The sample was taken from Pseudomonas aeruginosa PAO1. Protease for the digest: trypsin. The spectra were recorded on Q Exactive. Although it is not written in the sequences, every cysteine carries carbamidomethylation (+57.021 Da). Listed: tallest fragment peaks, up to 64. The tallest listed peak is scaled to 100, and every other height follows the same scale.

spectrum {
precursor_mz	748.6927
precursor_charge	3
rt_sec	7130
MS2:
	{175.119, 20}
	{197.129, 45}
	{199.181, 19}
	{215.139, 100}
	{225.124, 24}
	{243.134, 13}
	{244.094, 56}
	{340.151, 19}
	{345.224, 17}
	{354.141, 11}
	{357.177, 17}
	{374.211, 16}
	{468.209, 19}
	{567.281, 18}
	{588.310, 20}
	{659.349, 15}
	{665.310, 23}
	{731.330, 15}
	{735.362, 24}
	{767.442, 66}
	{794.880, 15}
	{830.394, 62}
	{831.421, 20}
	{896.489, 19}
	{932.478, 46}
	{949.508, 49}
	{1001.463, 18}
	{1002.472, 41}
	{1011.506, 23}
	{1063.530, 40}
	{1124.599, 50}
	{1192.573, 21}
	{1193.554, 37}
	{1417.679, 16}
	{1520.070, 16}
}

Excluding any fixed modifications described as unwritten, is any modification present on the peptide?
No modification to report.

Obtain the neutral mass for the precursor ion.
By the relation M = (m/z − 1.00728) × 3, M is 2243.056 Da.

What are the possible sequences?
EIDQVATASHEMTATAQDVAR
Match confidence: almost certain

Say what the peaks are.
175.119 → y1
345.224 → y3
588.310 → y5
659.349 → y6
831.421 → y8
932.478 → y9
1063.530 → y10
1192.573 → y11
665.310 → y12++
794.880 → y15++
830.394 → y16++
1001.463 → y19++
243.134 → b2
225.124 → b2-H2O
340.151 → b3-H2O
468.209 → b4-H2O
567.281 → b5-H2O
215.139 → a2
244.094 → int. DQ
354.141 → int. SHE
357.177 → int. IDQ

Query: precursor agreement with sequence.
The theoretical value, m/z 748.6902, yields a relative error of +3.3 ppm.

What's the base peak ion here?
Ion: a2. m/z: 215.139. Corresponds to the first 2 residues (EI), charge 1+, minus CO.

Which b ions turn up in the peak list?
b2.